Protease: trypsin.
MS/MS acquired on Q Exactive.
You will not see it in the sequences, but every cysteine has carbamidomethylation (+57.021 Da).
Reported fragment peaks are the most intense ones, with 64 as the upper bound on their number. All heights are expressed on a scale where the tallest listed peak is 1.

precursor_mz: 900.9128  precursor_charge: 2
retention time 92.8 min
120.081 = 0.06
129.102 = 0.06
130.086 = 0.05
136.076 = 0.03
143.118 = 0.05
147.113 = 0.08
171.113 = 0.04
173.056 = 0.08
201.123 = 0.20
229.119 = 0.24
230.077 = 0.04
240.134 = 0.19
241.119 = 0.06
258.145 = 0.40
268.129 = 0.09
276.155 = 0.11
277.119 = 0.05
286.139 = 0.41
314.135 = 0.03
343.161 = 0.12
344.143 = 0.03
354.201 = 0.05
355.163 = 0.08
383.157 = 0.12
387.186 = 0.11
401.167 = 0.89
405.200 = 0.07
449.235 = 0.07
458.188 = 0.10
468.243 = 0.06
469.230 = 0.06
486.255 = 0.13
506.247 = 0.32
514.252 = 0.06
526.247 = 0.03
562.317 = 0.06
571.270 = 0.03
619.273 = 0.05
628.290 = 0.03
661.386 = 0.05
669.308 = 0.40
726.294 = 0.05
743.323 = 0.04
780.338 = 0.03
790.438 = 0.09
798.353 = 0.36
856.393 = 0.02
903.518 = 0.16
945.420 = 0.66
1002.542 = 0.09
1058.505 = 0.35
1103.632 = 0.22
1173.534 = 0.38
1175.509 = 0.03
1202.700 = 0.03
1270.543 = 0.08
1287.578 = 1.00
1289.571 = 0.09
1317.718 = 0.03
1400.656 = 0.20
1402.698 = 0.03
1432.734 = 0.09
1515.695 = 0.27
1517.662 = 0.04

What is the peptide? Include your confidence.
DGIDINDLFEYTEEK - near certain, 99%

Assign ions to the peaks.
147.113 = y1, 276.155 = y2, 405.200 = y3, 506.247 = y4, 669.308 = y5, 798.353 = y6, 945.420 = y7, 1058.505 = y8, 1173.534 = y9, 1287.578 = y10, 1400.656 = y11, 1515.695 = y12, 173.056 = b2, 286.139 = b3, 401.167 = b4, 514.252 = b5, 628.290 = b6, 743.323 = b7, 129.102 = y1-H2O, 130.086 = y1-NH3, 387.186 = y3-H2O, 780.338 = y6-H2O, 1270.543 = y10-NH3, 268.129 = b3-H2O, 383.157 = b4-H2O, 726.294 = b7-NH3, 258.145 = a3, 486.255 = a5, 143.118 = int. GI-CO, 171.113 = int. GI, 201.123 = int. ID-CO, 229.119 = int. ID, 230.077 = int. ND, 277.119 = int. FE, 343.161 = int. DIN, 458.188 = int. DIND, 120.081 = imm. F, 136.076 = imm. Y